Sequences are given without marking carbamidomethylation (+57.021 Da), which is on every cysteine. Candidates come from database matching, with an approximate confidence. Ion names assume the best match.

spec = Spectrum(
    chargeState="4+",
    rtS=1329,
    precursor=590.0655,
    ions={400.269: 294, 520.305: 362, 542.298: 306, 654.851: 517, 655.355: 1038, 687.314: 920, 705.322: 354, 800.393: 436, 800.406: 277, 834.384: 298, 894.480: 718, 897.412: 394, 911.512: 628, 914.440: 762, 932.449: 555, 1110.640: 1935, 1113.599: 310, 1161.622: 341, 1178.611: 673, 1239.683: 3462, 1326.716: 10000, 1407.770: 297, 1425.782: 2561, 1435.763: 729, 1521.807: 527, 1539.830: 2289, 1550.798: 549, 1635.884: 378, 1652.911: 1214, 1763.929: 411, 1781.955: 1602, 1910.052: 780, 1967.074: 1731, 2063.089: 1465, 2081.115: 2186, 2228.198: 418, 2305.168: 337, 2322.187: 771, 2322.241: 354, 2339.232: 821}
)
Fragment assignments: 400.269 y3 +KPR, 911.512 y7, 520.305 y8²⁺ +K, 1110.640 y9 +A, 1239.683 y10 +E, 1326.716 y11 +S, 1425.782 y12 +V, 1539.830 y13 +N, 1652.911 y14 +L, 1781.955 y15 +E, 1910.052 y16 +K, 1967.074 y17 +G, 2081.115 y18 +N, 2228.198 y19 +F, 705.322 b6, 932.449 b8 +LN, 894.480 y7-NH3, 654.851 y11-H2O²⁺, 1407.770 y12-H2O, 1521.807 y13-H2O, 1635.884 y14-NH3, 1763.929 y15-H2O, 2063.089 y18-H2O, 687.314 b6-H2O, 800.393 b7-H2O, 914.440 b8-H2O
Shortlist: {"EFNGKELNVSEAKPREEKPR": 0.99}
Mods: none | Calculated mass: 2356.2135 Da | Precursor error: +8.2 ppm | Explained intensity: 84% | Protein match: RNA-binding protein (D1631_10345, A0A3M7TI25) | Protein positions: 65-84 | Taxon: Chryseobacterium nematophagum | Measured neutral mass: 2356.233 Da | Order not fixed by the main ion series: P14-E17, K18-R20

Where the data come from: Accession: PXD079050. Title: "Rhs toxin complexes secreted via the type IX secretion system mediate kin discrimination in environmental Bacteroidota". Species of origin: Chryseobacterium nematophagum. The peptides come from proteins digested with trypsin. Measurements were performed with timsTOF HT as the instrument.